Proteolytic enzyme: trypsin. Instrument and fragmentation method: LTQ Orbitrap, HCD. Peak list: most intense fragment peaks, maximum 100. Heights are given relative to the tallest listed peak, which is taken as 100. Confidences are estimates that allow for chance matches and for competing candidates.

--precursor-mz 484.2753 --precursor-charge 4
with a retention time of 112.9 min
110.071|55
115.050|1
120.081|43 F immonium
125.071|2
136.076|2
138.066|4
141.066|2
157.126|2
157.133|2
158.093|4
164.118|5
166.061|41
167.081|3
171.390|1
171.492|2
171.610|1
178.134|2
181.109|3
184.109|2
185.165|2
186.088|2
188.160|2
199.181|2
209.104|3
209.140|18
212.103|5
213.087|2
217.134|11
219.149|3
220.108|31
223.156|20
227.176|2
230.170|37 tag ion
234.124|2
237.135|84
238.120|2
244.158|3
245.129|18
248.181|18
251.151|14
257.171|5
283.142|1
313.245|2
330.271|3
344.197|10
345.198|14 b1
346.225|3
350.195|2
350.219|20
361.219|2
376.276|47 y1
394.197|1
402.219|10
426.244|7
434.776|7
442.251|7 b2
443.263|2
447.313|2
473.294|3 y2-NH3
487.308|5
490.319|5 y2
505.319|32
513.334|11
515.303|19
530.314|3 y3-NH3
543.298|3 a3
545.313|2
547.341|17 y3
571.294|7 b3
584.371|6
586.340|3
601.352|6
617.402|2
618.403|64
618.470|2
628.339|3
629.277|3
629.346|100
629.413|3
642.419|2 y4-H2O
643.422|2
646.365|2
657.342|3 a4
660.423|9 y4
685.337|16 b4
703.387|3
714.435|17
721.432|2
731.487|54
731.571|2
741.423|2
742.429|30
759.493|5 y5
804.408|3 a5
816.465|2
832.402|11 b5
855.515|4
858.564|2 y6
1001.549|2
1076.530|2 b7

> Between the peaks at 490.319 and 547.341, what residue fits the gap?
The spacing comes out at 57.022. That corresponds to glycine (G), residue mass 57.021.

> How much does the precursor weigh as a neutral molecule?
1933.072 Da [(m/z − 1.00728) × 4].

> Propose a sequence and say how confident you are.
[TMT6plex]-DPENFPFVVLGNK[TMT6plex]
Match confidence: near certain

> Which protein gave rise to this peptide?
Ras-related protein Rab-7a (RAB7A, P51149), residues 114 to 126.